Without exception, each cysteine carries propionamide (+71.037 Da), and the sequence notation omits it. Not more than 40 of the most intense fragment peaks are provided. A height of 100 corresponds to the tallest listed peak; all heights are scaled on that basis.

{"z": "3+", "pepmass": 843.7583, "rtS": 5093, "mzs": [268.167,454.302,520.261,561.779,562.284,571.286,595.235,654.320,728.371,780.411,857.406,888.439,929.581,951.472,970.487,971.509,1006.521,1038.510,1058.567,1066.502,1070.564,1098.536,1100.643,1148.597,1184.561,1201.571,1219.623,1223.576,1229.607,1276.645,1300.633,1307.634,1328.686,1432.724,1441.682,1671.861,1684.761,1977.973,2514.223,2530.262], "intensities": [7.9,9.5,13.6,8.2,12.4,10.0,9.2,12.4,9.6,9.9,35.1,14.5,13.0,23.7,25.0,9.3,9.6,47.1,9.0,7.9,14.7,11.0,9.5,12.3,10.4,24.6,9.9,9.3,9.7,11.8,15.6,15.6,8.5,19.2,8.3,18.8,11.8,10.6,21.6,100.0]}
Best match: IPLQM[+15.9949]EELSTAVYSNDDLFISK
Assignment confidence: 0.90
PTMs: oxidation on M5 | Calculated monoisotopic mass: 2528.2356 Da | Precursor error: +6.9 ppm | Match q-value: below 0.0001 | Protein match: Reticulon-4 (RTN4, Q9NQC3) | Measured neutral mass: 2528.253 Da | Order taken from the database: I1-E6, S9-A11, N15-K22
Assigned peaks: y9 1038.510, b7 857.406, b8 970.487, y10 1201.571, y8 951.472, y11 1300.633, y10-NH3 1184.561, b11 1229.607, b6 728.371, b12 1328.686

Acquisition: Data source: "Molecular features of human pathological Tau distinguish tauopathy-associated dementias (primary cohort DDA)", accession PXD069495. Taxonomy: Homo sapiens. Conditions of this sample: material: cerebral cortex; clinical group: chronic traumatic encephalopathy; extract: sarkosyl-insoluble fraction. The peptides result from digestion with trypsin. What were the spectra measured on? timsTOF Pro.